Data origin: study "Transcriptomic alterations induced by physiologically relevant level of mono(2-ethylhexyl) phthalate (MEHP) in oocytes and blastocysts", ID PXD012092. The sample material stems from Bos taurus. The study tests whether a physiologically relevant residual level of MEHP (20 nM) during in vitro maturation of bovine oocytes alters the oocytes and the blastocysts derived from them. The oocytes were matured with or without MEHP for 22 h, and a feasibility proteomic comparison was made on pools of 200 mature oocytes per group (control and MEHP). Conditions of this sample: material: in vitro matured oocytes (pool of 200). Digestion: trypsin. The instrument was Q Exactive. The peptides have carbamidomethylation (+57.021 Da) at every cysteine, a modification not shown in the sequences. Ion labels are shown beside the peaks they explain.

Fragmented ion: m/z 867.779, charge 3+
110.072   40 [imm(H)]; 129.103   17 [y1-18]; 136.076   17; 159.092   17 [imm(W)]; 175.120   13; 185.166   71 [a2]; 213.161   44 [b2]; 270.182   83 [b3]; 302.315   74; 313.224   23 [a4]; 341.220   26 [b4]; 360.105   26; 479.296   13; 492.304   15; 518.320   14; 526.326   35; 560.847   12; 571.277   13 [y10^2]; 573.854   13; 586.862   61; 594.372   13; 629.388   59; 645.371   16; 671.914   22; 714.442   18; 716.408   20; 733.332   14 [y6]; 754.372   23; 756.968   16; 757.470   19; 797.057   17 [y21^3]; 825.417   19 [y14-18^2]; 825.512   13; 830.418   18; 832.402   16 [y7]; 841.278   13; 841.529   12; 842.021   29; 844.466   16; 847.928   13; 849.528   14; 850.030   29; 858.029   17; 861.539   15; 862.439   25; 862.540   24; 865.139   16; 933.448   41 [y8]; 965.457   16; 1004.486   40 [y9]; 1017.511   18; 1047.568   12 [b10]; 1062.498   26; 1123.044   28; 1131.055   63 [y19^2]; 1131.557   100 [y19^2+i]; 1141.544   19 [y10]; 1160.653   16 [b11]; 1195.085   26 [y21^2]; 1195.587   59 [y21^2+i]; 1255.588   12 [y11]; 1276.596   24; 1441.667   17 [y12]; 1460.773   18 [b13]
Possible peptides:
* IVGAPMHDLLLWNHATVTTCHSK, 99%
PTMs: only the fixed ones
Bond coverage: 11 of 22
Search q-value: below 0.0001
Species: Bos taurus
Neutral mass: 2600.315 Da